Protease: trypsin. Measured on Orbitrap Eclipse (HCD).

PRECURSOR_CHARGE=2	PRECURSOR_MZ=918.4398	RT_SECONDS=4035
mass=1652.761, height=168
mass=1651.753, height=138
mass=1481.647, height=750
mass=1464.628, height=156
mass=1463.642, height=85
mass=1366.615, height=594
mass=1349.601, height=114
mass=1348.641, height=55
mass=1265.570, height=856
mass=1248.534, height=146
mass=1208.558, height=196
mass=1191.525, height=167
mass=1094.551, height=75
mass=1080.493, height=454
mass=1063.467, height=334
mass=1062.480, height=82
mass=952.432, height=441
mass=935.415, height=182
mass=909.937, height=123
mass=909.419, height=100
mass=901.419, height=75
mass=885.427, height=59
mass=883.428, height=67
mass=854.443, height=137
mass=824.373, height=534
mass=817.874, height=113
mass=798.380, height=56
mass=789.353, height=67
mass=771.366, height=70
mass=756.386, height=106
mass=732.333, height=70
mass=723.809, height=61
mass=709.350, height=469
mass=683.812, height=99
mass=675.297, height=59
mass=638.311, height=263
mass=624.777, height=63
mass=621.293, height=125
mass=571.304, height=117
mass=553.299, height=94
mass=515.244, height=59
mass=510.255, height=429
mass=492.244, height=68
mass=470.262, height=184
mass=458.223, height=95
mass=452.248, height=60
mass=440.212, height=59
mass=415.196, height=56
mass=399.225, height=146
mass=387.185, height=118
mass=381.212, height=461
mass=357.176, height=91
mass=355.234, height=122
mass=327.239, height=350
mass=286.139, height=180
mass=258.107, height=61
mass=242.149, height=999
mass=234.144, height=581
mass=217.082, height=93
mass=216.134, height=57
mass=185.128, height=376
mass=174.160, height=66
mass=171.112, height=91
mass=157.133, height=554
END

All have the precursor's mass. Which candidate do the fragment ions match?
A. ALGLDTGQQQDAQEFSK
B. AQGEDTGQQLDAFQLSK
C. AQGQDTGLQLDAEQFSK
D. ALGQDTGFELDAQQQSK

A

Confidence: very high
Peak labels: a2 (157.13) | internal-LG (171.11) | b2 (185.13) | y2-H2O (216.13) | internal-DT (217.08) | y2 (234.14) | b3 (242.15) | internal-QE (258.11) | internal-GLD (286.14) | a4 (327.24) | b4 (355.23) | y3 (381.21) | internal-GLDT (387.19) | internal-LGLD (399.23) | b5-H2O (452.25) | b5 (470.26) | y4-H2O (492.24) | y4 (510.26) | b6-H2O (553.30) | b6 (571.30) | y5-NH3 (621.29) | y11-NH3++ (624.78) | y5 (638.31) | y12-NH3++ (675.30) | y12++ (683.81) | y6 (709.35) | b8 (756.39) | y14-NH3++ (789.35) | y15-NH3++ (817.87) | y7 (824.37) | y8-NH3 (935.42) | y8 (952.43) | y9-H2O (1062.48) | y9-NH3 (1063.47) | y9 (1080.49) | y10-NH3 (1191.53) | y10 (1208.56) | y11-NH3 (1248.53) | y11 (1265.57) | y12-NH3 (1349.60) | y12 (1366.62) | y13-H2O (1463.64) | y13-NH3 (1464.63) | y13 (1481.65) | y15 (1651.75) | y15 isotope (1652.76)